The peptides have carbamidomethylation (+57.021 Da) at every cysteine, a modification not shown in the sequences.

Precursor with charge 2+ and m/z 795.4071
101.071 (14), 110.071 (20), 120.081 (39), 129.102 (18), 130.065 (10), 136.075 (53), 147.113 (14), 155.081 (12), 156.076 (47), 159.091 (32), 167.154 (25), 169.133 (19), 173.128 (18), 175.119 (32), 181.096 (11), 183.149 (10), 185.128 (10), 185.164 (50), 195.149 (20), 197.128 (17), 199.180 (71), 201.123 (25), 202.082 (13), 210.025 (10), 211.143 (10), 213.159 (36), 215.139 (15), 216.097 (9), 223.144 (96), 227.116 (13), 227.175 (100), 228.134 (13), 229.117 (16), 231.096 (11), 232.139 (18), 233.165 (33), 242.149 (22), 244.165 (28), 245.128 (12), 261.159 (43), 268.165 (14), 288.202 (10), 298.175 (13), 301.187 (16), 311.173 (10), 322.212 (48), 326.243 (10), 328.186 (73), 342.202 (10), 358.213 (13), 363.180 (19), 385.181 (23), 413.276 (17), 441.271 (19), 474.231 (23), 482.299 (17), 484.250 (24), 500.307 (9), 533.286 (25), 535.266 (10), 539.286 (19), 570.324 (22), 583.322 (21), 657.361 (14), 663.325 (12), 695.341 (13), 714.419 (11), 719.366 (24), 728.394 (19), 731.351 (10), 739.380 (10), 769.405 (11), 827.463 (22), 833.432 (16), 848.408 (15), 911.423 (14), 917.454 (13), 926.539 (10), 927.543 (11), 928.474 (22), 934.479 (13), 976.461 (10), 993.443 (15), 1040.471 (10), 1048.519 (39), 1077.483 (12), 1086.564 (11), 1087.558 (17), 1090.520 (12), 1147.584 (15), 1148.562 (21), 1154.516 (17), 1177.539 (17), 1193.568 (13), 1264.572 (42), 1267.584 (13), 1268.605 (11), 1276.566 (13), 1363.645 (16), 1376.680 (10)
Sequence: LLVSSNQEWGLMGR
Estimated confidence: 99%
Mods: none | Monoisotopic mass: 1588.8032 Da | Precursor mass error: -2.2 ppm | Explained intensity: 23% | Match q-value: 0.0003 | Stretches of unproven order: G10-L11
Fragment assignments:
m/z 175.119: y1
m/z 232.139: y2
m/z 363.180: y3
m/z 533.286: y5
m/z 719.366: y6
m/z 848.408: y7
m/z 976.461: y8
m/z 1177.539: y10
m/z 1264.572: y11
m/z 1363.645: y12
m/z 227.175: b2
m/z 326.243: b3
m/z 413.276: b4
m/z 500.307: b5
m/z 482.299: b5-18
m/z 199.180: a2
m/z 101.071: imm(Q)
m/z 159.091: imm(W)
Likely interfering peptide: VLDLVNTGIQCSLR, charge 2, m/z 794.43; its peaks: b2 213.159, y2 288.202, b3 328.186, b4 441.271, y4 535.266, y5 663.325, y7 833.432, y8 934.479, y9 1048.519, y10 1147.584

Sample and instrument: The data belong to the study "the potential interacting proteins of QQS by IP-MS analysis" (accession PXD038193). Taxonomy: Arabidopsis thaliana. Experimental condition: material: anthers; time: flower stage 12-15; genotype: QQS overexpression (35S:QQS-Flag); extract: anti-FLAG immunoprecipitation. enzyme=trypsin. Instrument = LTQ; fragmentation = HCD.